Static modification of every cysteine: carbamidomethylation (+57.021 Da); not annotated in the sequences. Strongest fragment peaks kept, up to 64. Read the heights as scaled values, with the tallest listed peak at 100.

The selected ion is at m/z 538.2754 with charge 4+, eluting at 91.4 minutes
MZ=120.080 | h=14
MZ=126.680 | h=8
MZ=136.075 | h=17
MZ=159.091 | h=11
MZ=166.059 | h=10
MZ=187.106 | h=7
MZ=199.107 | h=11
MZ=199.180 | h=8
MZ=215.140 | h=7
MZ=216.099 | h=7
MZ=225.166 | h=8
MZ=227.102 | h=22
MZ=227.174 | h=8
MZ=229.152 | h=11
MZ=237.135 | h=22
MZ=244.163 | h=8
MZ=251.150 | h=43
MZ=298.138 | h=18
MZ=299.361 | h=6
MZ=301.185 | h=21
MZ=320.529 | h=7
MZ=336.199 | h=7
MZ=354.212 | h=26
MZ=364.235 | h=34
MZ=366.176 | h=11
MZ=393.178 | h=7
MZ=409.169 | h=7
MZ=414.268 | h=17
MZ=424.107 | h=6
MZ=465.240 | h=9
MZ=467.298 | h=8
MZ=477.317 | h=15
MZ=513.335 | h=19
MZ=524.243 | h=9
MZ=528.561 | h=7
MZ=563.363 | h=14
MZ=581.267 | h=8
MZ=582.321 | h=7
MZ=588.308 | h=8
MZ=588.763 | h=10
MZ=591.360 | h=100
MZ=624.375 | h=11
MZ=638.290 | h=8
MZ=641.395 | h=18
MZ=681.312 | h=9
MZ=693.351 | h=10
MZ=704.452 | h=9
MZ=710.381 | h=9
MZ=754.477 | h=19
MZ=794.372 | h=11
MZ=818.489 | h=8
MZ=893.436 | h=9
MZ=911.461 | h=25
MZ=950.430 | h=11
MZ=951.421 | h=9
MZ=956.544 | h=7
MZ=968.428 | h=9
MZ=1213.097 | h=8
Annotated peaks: 244.163 is y2; 301.185 is y3; 414.268 is y4; 513.335 is y5; 641.395 is y6; 754.477 is y7; 956.544 is y9; 237.135 is b2; 336.199 is b3; 681.312 is b6; 968.428 is b9; 624.375 is y6-NH3; 950.430 is b9-H2O; 524.243 is b10-H2O 2+; 588.763 is b11-H2O 2+; 298.138 is internal PEA
First choice: VHVSEEGTEPEAMLQVLGPK
Conf.: very strong, 99%
Modified residues: none
Molecular formula: C93H152N24O32S
Calculated mass: 2149.0725 Da
Matched intensity: 27%
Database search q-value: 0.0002
Protein's organism: Homo sapiens

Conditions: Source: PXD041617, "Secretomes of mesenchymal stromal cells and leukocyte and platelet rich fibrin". The specimen is from Homo sapiens. Recorded for this sample: material: L-PRF conditioned medium; extract: conditioned medium, 3 kDa ultrafiltration. Proteins were proteolysed with trypsin. MS instrument: LTQ Orbitrap Elite | fragmentation: HCD.